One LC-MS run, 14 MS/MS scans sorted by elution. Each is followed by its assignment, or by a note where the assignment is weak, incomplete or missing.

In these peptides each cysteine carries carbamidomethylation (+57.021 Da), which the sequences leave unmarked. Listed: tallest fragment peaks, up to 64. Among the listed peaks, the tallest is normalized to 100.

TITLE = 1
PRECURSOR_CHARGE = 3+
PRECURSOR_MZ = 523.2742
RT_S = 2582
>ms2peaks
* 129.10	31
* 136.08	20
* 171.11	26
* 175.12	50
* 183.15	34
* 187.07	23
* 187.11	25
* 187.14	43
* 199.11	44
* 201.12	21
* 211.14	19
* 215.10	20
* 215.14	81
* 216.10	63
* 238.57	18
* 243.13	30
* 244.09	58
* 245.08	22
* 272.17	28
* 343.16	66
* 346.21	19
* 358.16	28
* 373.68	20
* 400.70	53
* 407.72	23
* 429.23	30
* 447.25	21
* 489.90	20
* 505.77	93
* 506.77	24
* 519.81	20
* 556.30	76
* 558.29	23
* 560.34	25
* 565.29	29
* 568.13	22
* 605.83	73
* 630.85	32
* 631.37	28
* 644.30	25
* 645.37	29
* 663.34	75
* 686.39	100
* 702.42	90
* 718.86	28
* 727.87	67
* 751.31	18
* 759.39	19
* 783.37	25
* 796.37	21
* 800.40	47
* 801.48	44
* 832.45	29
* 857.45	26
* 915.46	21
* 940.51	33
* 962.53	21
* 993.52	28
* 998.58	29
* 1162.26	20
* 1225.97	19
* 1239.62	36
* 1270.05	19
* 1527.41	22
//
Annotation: 175.12 -> y1 +R, 800.40 -> y7, 400.70 -> y7²⁺, 505.77 -> y9²⁺ +PI, 556.30 -> y10²⁺ +T, 605.83 -> y11²⁺ +V, 663.34 -> y12²⁺ +D, 727.87 -> y13²⁺ +E, 243.13 -> b2 +IE, 358.16 -> b3 +D, 783.37 -> y7-NH3, 993.52 -> y9-NH3, 718.86 -> y13-H2O²⁺, 215.14 -> a2
Top candidate: IEDVTPIPSD[Dehydrated]STRR - 0.60; alternatively IEDVTPIPSDST[Dehydrated]RR - 0.15; alternatively IEDVTPIPSDS[Dehydrated]TRR - 0.05; alternatively IEDVTPIPS[Dehydrated]DSTRR - 0.05
These differ only in where the modification sits.

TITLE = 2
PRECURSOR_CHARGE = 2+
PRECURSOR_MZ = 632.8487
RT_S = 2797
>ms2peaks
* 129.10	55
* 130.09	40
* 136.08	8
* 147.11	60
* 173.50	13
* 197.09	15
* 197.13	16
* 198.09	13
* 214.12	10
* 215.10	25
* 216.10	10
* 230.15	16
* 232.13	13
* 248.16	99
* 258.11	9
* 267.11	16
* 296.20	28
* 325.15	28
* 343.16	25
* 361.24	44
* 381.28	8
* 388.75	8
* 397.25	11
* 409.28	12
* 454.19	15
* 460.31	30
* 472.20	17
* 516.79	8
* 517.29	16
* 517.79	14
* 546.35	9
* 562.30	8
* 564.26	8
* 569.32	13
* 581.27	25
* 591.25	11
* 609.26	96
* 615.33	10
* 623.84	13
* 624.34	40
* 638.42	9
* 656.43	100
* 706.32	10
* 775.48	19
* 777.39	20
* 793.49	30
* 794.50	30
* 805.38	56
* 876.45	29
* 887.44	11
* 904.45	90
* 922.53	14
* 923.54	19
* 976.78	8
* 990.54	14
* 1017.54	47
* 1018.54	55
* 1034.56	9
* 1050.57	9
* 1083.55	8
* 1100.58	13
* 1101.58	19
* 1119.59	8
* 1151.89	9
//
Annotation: 147.11 -> y1 +K, 248.16 -> y2 +T, 361.24 -> y3 +L, 460.31 -> y4 +V, 656.43 -> y6 +PV, 793.49 -> y7 +H, 397.25 -> y7²⁺, 922.53 -> y8 +E, 569.32 -> y10²⁺ +SQ, 215.10 -> b2 +[Formyl]-VS, 343.16 -> b3 +Q, 472.20 -> b4 +E, 609.26 -> b5 +H, 706.32 -> b6 +P, 805.38 -> b7 +V, 904.45 -> b8 +V, 1017.54 -> b9 +L, 129.10 -> y1-H2O, 130.09 -> y1-NH3, 230.15 -> y2-H2O, 638.42 -> y6-H2O, 775.48 -> y7-H2O, 516.79 -> y9-H2O²⁺, 197.09 -> b2-H2O, 325.15 -> b3-H2O, 454.19 -> b4-H2O, 591.25 -> b5-H2O, 1100.58 -> b10-H2O, 581.27 -> a5, 777.39 -> a7, 876.45 -> a8, 623.84 -> parent-H2O²⁺, 197.13 -> PV internal, 198.09 -> SQ-H2O internal, 216.10 -> SQ internal, 258.11 -> QE internal, 267.11 -> EH internal, 296.20 -> PVV internal, 409.28 -> PVVL internal, 794.50 -> y7 M+1, 1018.54 -> b9 M+1
Top candidate: [Formyl]-VSQEHPVVLTK - 0.90
Mods: formylation on the N-terminus
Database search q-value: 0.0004

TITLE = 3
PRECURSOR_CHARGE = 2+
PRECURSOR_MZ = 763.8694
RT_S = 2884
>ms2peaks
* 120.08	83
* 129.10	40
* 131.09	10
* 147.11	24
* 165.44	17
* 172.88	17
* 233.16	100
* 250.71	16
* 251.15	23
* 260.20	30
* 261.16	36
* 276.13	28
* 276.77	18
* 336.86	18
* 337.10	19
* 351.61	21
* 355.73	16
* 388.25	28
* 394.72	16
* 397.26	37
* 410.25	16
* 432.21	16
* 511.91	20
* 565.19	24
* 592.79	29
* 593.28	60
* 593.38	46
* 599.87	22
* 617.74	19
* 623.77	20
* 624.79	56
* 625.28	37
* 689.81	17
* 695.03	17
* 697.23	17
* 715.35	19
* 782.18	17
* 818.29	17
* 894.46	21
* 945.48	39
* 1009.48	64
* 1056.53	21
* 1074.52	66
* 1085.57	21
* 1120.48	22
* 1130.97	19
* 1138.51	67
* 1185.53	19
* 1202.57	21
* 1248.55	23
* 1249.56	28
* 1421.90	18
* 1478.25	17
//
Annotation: 147.11 -> y1 +K, 260.20 -> y2 +L, 397.26 -> y3 +H, 593.38 -> y5 +PV, 894.46 -> y8 +N[Ammonia-loss]GM[Oxidation], 1009.48 -> y9 +D, 1138.51 -> y10 +E, 261.16 -> b2 +LF, 129.10 -> y1-H2O, 945.48 -> y9-CH4SO, 1074.52 -> y10-CH4SO, 1248.55 -> y11-H2O, 1249.56 -> y11-NH3, 624.79 -> y11-H2O²⁺, 625.28 -> b11-H2O²⁺, 233.16 -> a2, 251.15 -> HL internal, 276.13 -> FQ internal, 120.08 -> imm. F
Top candidate: LFQEDN[Ammonia-loss]GM[Oxidation]PVHLK - 0.75

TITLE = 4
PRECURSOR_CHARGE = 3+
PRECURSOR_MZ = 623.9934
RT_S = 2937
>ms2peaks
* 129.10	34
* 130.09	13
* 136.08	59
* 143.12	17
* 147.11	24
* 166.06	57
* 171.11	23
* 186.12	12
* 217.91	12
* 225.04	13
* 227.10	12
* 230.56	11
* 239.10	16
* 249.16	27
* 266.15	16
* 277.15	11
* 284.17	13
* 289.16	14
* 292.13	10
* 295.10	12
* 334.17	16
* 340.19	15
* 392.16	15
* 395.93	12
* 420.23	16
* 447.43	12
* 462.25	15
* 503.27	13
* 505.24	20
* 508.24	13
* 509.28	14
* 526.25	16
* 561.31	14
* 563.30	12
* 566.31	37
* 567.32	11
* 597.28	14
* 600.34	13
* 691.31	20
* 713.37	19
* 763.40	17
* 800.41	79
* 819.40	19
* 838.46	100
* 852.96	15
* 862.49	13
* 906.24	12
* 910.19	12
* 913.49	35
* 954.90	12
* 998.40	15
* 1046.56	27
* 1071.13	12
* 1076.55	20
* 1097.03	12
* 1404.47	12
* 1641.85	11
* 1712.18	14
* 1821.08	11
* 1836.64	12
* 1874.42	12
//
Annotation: 147.11 -> y1 +K, 838.46 -> y7, 852.96 -> y15²⁺, 166.06 -> b1 +[Formyl]-H, 392.16 -> b3 +PE, 505.24 -> b4 +L, 691.31 -> b6 +AD, 819.40 -> b7 +K, 129.10 -> y1-H2O, 130.09 -> y1-NH3, 508.24 -> b9-NH3²⁺, 340.19 -> PEL internal, 462.25 -> PNLH internal
Top candidate: [Formyl]-HPELADKNVPNLHVMK - 0.40

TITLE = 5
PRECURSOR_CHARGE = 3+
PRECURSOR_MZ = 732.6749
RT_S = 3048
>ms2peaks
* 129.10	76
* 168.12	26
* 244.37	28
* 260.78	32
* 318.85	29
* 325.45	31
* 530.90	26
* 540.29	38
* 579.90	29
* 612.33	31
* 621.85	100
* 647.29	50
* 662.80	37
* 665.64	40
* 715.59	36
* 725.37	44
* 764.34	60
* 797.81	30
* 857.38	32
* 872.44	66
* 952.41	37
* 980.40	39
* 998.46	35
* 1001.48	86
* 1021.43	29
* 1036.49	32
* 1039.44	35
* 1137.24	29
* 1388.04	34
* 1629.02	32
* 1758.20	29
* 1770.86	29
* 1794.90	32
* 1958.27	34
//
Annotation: 540.29 -> y4, 725.37 -> y6 +NA, 872.44 -> y7 +F, 1001.48 -> y8 +E, 764.34 -> b6, 980.40 -> b8 +SE, 662.80 -> b11²⁺ +SKE
Top candidate: [Formyl]-RFPGYDSESKEFNAEVHR - 0.30

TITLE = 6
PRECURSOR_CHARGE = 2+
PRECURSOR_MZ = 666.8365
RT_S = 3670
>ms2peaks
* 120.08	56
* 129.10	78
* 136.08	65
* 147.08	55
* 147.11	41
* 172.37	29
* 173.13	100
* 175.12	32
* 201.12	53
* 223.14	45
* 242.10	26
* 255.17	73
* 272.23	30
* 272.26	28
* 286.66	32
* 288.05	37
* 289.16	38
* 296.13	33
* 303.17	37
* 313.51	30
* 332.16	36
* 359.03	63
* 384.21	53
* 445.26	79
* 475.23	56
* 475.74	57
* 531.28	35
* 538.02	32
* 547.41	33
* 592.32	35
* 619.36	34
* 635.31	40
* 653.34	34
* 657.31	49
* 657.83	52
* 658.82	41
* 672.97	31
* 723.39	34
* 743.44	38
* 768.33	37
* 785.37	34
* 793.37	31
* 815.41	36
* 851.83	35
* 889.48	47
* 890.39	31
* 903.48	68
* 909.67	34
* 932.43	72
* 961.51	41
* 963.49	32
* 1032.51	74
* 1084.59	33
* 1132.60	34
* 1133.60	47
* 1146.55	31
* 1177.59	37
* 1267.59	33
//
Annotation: 175.12 -> y1 +R, 289.16 -> y3 +GG, 445.26 -> y4 +R, 475.23 -> y8²⁺, 255.17 -> b2 +[Formyl]-LL, 384.21 -> b3 +E, 531.28 -> b4 +F, 657.31 -> y6-NH3, 785.37 -> y7-NH3, 932.43 -> y8-NH3, 657.83 -> parent-H2O²⁺, 120.08 -> imm. F, 475.74 -> y8²⁺ M+1
Top candidate: [Formyl]-LLEFQNDRGGR - 0.90
Mods: formylation on the N-terminus
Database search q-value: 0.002

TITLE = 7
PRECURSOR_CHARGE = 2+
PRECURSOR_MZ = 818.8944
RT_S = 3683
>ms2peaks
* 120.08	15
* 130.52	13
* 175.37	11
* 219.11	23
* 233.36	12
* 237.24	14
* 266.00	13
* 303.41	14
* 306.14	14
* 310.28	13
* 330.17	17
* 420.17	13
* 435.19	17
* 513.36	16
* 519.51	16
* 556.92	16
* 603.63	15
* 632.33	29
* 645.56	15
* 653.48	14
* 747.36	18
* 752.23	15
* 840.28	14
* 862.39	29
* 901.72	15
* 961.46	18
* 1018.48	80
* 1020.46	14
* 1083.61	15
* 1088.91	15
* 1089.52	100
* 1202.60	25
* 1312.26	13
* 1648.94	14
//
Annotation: 632.33 -> y6, 747.36 -> y7 +D, 862.39 -> y8 +D, 961.46 -> y9 +V, 1018.48 -> y10 +G, 1089.52 -> y11 +A, 1202.60 -> y12 +I, 219.11 -> b2 +FA, 306.14 -> b3 +S, 435.19 -> b4 +E, 330.17 -> SEI internal, 120.08 -> imm. F
Top candidate: FASEIAGVDDLGT[Formyl]TGR - 0.45; alternatively FASEIAGVDDLGTT[Formyl]GR - 0.45
These differ only in where the modification sits.

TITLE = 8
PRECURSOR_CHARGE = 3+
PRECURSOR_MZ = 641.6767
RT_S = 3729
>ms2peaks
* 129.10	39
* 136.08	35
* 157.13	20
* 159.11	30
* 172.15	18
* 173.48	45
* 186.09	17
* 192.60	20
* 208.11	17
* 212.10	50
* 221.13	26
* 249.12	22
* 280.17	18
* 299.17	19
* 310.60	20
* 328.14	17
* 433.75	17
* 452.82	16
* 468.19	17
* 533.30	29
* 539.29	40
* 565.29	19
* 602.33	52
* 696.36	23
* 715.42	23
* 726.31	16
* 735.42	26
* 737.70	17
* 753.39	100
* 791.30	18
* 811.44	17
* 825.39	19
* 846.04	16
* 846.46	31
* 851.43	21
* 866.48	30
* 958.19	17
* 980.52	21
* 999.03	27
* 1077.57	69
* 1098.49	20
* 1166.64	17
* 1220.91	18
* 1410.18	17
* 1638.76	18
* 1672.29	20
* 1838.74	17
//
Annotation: 533.30 -> y5, 696.36 -> y6 +Y, 753.39 -> y7 +G, 866.48 -> y8 +I, 980.52 -> y9 +N, 1077.57 -> y10 +P, 539.29 -> y10²⁺, 602.33 -> b5, 715.42 -> b6 +L, 846.46 -> b7 +M, 129.10 -> y1-H2O, 299.17 -> GQI internal, 136.08 -> imm. Y
Top candidate: [Formyl]-FKGQILMPNIGYGSNKK - 0.85
Mods: formylation on the N-terminus
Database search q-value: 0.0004

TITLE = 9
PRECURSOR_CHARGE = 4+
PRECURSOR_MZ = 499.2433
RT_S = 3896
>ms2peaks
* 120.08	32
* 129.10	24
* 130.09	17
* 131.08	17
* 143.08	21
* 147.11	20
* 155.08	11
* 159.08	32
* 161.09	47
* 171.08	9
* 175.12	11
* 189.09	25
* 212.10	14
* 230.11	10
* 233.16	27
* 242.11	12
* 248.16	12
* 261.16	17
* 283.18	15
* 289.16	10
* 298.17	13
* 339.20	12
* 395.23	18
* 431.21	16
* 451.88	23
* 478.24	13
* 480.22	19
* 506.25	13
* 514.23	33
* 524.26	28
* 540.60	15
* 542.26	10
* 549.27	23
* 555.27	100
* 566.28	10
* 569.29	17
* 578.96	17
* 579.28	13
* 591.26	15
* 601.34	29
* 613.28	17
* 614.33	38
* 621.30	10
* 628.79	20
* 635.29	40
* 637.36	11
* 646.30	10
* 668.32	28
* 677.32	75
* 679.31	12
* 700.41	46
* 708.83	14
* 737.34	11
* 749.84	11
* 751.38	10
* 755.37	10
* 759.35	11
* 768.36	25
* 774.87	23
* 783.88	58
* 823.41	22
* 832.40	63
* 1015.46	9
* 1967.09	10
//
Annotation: 147.11 -> y1 +K, 248.16 -> y2 +T, 395.23 -> y3 +F, 637.36 -> y5 +LE, 677.32 -> y11²⁺, 755.37 -> y13²⁺ +GV, 783.88 -> y14²⁺ +G, 832.40 -> y15²⁺ +P, 189.09 -> b2 +TS, 542.26 -> b7, 129.10 -> y1-H2O, 130.09 -> y1-NH3, 668.32 -> y11-H2O²⁺, 774.87 -> y14-H2O²⁺, 823.41 -> y15-H2O²⁺, 171.08 -> b2-H2O, 242.11 -> b3-H2O, 161.09 -> a2, 131.08 -> SA-CO internal, 143.08 -> AA internal, 155.08 -> PG internal, 159.08 -> SA internal, 212.10 -> PGG internal, 230.11 -> SAA internal, 339.20 -> PLQ internal, 120.08 -> imm. F
Top candidate: TSAAPGGVPLQPQDLEFTK, carrying a calcium ion in place of two protons (+37.947 Da) at an undetermined site - 0.90

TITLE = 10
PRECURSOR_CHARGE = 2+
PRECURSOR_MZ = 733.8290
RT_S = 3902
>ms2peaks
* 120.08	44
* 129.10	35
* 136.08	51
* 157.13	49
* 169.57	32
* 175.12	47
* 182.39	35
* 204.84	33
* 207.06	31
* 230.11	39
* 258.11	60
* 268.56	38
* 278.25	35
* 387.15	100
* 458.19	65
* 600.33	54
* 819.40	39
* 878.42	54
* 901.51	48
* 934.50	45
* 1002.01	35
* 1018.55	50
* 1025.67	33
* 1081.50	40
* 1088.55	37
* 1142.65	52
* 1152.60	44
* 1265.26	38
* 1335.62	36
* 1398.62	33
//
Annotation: 878.42 -> y8, 258.11 -> b2 +[Formyl]-TQ, 387.15 -> b3 +E, 458.19 -> b4 +A, 129.10 -> y1-H2O, 230.11 -> a2
Top candidate: [Formyl]-TQEAMEAALAM[Oxidation]EK - 0.35

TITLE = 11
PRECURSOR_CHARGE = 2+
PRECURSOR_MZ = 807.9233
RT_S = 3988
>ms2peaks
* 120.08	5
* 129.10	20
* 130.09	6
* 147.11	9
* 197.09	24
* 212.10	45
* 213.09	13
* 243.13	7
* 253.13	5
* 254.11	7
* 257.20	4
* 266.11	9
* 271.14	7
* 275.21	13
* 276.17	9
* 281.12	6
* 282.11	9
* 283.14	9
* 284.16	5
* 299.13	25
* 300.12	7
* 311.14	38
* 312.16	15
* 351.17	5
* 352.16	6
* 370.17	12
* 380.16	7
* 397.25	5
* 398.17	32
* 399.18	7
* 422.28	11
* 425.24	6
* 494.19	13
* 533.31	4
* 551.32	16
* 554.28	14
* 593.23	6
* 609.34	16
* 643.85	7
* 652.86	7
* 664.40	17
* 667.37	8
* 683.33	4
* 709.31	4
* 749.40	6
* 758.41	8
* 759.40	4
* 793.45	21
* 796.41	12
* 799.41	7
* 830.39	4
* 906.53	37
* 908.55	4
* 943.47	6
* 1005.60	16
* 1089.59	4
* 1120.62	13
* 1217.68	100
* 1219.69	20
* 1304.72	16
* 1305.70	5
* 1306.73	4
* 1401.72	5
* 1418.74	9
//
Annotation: 147.11 -> y1 +K, 275.21 -> y2 +K, 422.28 -> y3 +F, 551.32 -> y4 +E, 664.40 -> y5 +I, 793.45 -> y6 +E, 906.53 -> y7 +L, 1005.60 -> y8 +V, 1120.62 -> y9 +D, 1217.68 -> y10 +P, 609.34 -> y10²⁺, 1304.72 -> y11 +S, 652.86 -> y11²⁺, 1418.74 -> y12 +N, 758.41 -> y13²⁺ +P, 197.09 -> b2 +[Formyl]-AP, 311.14 -> b3 +N, 398.17 -> b4 +S, 709.31 -> b7 +PDV, 129.10 -> y1-H2O, 130.09 -> y1-NH3, 257.20 -> y2-H2O, 533.31 -> y4-H2O, 643.85 -> y11-H2O²⁺, 1401.72 -> y12-NH3, 749.40 -> y13-H2O²⁺, 380.16 -> b4-H2O, 283.14 -> a3, 370.17 -> a4, 799.41 -> parent-NH3²⁺, 212.10 -> PN internal, 213.09 -> PD internal, 243.13 -> LE internal, 276.17 -> FK internal, 281.12 -> PNS-H2O internal, 282.11 -> SPD-H2O internal, 299.13 -> PNS internal, 300.12 -> SPD internal, 312.16 -> PDV internal, 425.24 -> PDVL internal, 554.28 -> PDVLE internal, 667.37 -> PDVLEI internal, 120.08 -> imm. F
Top candidate: [Formyl]-APNSPDVLEIEFKK - 0.85
Mods: formylation on the N-terminus
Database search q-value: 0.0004

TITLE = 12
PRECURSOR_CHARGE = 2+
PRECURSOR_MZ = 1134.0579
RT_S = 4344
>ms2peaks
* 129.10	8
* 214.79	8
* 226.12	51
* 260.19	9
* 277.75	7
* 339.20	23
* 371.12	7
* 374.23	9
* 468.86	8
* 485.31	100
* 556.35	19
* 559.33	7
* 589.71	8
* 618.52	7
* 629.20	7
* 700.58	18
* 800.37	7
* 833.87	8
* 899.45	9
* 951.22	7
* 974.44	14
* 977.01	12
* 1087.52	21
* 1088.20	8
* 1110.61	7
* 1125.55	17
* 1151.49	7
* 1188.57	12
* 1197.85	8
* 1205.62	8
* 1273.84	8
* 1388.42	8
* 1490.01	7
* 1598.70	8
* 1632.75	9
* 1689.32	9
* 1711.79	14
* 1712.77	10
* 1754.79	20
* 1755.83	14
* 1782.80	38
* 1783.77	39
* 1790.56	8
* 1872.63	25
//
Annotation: nothing assigned
Top candidate: none found

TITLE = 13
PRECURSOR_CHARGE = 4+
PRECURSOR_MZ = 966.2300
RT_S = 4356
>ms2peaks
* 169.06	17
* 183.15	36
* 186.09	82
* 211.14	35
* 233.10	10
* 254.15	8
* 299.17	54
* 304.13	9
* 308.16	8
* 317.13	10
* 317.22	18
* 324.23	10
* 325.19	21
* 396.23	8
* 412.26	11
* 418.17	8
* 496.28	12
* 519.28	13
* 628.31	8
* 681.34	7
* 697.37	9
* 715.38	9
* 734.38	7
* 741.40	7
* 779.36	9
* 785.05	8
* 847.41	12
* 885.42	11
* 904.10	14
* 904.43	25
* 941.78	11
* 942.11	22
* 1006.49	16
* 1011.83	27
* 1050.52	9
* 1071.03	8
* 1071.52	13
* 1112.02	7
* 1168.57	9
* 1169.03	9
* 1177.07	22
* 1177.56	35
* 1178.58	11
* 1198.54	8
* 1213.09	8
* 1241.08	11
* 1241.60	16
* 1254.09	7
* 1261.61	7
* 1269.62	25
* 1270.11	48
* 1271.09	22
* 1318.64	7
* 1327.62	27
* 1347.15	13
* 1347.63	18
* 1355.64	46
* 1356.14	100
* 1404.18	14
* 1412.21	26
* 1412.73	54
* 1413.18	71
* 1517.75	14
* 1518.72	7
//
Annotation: 317.22 -> y3 +GIK, 519.28 -> y5 +SD, 779.36 -> y7 +ME, 1355.64 -> y12, 1071.52 -> y19²⁺, 1177.56 -> y21²⁺ +PD, 1213.09 -> y22²⁺ +A, 1241.60 -> y23²⁺ +G, 1270.11 -> y24²⁺ +G, 904.10 -> y26³⁺ +GN, 941.78 -> y27³⁺ +I, 1011.83 -> y29³⁺ +PI, 186.09 -> b2 +GQ, 299.17 -> b3 +I, 412.26 -> b4 +L, 715.38 -> b7 +TMA, 1168.57 -> y21-H2O²⁺, 169.06 -> b2-NH3, 496.28 -> b5-NH3, 697.37 -> b7-H2O, 304.13 -> TMA internal, 317.13 -> MAN internal, 324.23 -> PII internal, 325.19 -> NPI internal, 396.23 -> ANPI internal, 418.17 -> TMAN internal, 942.11 -> y27³⁺ M+1
Top candidate: GQILTMANPIIGNGGAPDTTARDELGLN[Deamidated]KYMESDGIK - 0.60; alternatively GQILTMANPIIGN[Deamidated]GGAPDTTARDELGLNKYMESDGIK - 0.05
These differ only in where the modification sits.

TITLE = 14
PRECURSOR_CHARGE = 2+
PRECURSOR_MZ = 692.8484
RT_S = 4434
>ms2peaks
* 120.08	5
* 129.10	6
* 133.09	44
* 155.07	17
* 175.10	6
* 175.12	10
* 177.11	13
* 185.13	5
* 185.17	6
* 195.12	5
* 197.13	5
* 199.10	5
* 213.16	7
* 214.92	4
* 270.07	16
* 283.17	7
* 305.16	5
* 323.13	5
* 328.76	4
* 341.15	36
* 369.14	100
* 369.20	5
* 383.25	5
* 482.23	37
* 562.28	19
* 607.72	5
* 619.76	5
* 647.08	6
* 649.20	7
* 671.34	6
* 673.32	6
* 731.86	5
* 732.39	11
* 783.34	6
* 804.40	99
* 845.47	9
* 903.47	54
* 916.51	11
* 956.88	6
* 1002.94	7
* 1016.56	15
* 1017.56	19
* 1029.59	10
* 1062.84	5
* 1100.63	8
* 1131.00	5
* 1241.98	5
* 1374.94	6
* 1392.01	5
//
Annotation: 175.12 -> y1 +R, 562.28 -> y4 +CNL, 804.40 -> y6 +IE, 903.47 -> y7 +V, 1016.56 -> y8 +L, 270.07 -> b3 +GN[Ammonia-loss]D, 369.14 -> b4 +V, 482.23 -> b5 +L, 341.15 -> a4, 185.17 -> VL-CO internal, 213.16 -> VL internal, 1017.56 -> y8 M+1
Top candidate: GN[Ammonia-loss]DVLVIECNLR - 0.70

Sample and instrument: The biological material was derived from Mus musculus. Sample details: strain: CD-1 IGS. The peptides come from proteins digested with trypsin. Instrument = Orbitrap Fusion.